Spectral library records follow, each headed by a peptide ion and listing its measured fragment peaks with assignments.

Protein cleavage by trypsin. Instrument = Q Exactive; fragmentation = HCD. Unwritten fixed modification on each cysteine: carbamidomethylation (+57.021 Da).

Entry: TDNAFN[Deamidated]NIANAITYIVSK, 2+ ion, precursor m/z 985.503
136.076: 10 [Imm-Y]
147.113: 20 [y1]
158.092: 10 [int NA-28]
186.087: 15 [int NA]
199.108: 12
204.134: 19
217.082: 25 [b2]
227.103: 38
230.077: 14 [int DN]
234.145: 44 [y2]
301.114: 10 [int DNA]
301.187: 100
313.114: 9 [b3-18]
331.125: 44 [b3]
333.213: 41 [y3]
356.145: 67
358.208: 19
374.167: 14 [a4]
378.202: 11 [int ITY]
402.162: 44 [b4]
414.271: 16
446.298: 25 [y4]
503.215: 17
504.210: 16
580.263: 20
609.361: 19 [y5]
710.408: 38 [y6]
761.275: 12 [b7-17]
823.492: 14 [y7]
831.420: 13
891.383: 10 [b8]
894.530: 14 [y8]
1008.573: 25 [y9]
1023.630: 10
1079.610: 61 [y10]
1192.693: 13 [y11]
1306.737: 16 [y12]
1421.764: 25 [y13]
1568.834: 15 [y14]
1569.837: 17 [y14 isotope]
P(correct): 98%